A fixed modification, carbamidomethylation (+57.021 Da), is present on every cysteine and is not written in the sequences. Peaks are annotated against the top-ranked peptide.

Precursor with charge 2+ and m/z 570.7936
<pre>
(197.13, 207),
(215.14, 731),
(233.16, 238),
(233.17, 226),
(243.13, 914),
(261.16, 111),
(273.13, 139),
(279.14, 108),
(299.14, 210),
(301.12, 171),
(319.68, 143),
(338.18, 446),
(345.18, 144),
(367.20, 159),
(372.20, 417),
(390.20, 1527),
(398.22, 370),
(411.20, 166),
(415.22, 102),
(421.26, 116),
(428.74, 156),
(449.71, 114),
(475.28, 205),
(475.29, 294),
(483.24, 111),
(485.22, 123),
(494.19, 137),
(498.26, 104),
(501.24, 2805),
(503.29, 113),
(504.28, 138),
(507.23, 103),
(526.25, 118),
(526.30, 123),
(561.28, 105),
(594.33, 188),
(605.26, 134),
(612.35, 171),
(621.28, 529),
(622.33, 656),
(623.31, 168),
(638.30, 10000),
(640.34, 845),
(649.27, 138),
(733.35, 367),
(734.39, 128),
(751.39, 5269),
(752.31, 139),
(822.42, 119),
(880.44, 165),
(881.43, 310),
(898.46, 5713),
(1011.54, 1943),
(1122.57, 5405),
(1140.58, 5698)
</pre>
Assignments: a2+ (215.14) | b2+ (243.13) | internal LF (261.16) | y2+ (338.18) | b3-H2O+ (372.20) | b3+ (390.20) | internal FIH (398.22) | a4+ (475.29) | y3+ (501.24) | b4+ (503.29) | internal FIHY (561.28) | a5+ (612.35) | y4-NH3+ (621.28) | b5-H2O+ (622.33) | y4+ (638.30) | b5+ (640.34) | y5+ (751.39) | y6-NH3+ (881.43) | y6+ (898.46) | y7+ (1011.54) | prec+ (1140.58)
Candidate peptides:
1. ELFIHYYR	99%
Calculated mass: 1139.5764 Da
Bond coverage: 6 of 7
Precursor neutral mass: 1139.573 Da
Order not fixed by the main ion series: Y7-R8

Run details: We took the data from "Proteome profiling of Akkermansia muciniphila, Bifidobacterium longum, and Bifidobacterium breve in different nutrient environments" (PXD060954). Taxonomy: Akkermansia muciniphila ATCC BAA-835. Sample details: strain: ATCC BAA-835; treatment: monoculture; medium: BHI base medium; material: cell pellet; time: 24 h. The proteins were cleaved with trypsin. What were the spectra measured on? timsTOF Pro.